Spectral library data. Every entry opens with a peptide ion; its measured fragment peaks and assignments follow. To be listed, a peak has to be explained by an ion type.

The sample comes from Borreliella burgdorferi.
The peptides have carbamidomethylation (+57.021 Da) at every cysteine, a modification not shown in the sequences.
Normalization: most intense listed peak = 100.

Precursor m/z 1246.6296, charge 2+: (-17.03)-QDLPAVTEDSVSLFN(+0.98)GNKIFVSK
mz: 129.1024, int: 10 y1-H2O / mz: 147.1126, int: 8 y1 / mz: 169.0971, int: 14 internal PA / mz: 234.1450, int: 26 y2 / mz: 268.1657, int: 11 internal PAV
mz: 333.2133, int: 10 y3 / mz: 369.2136, int: 19 internal PAVT / mz: 409.2096, int: 13 a4 / mz: 437.2039, int: 88 b4 / mz: 480.2461, int: 19 a5
mz: 480.2832, int: 20 y4 / mz: 508.2410, int: 100 b5 / mz: 579.3147, int: 14 a6 / mz: 593.3688, int: 7 y5 / mz: 607.3103, int: 45 b6
mz: 613.2830, int: 14 internal PAVTED / mz: 690.3426, int: 7 b7-H2O / mz: 708.3588, int: 19 b7 / mz: 835.5063, int: 7 y7 / mz: 892.5262, int: 59 y8
mz: 943.4847, int: 8 y17^2 / mz: 943.9825, int: 10 y17^2 13C / mz: 990.5351, int: 10 y9-NH3 / mz: 1007.5535, int: 59 y9 / mz: 1039.4526, int: 10 b10
mz: 1077.0609, int: 11 y20^2 / mz: 1077.5646, int: 21 y20^2 13C / mz: 1154.6219, int: 38 y10 / mz: 1267.7092, int: 19 y11 / mz: 1354.7384, int: 65 y12
mz: 1453.8164, int: 11 y13 / mz: 1540.8373, int: 17 y14 / mz: 1638.8264, int: 7 y15-NH3 / mz: 1655.8676, int: 22 y15 / mz: 1784.9064, int: 16 y16
mz: 1868.9443, int: 11 y17-NH3 / mz: 1885.9572, int: 36 y17
Assignment confidence: 0.99

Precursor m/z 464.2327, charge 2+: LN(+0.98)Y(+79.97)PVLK
mz: 84.0809, int: 47 immonium K-NH3 / mz: 86.0966, int: 79 immonium L/I / mz: 129.1024, int: 100 y1-H2O / mz: 130.0864, int: 40 y1-NH3 / mz: 136.0759, int: 16 immonium Y
mz: 147.1130, int: 60 y1 / mz: 201.1237, int: 5 a2 / mz: 229.1188, int: 12 b2 / mz: 242.1866, int: 4 y2-H2O / mz: 260.1973, int: 27 y2
mz: 359.2663, int: 13 y3 / mz: 814.3760, int: 8 y6
Assignment confidence: 0.99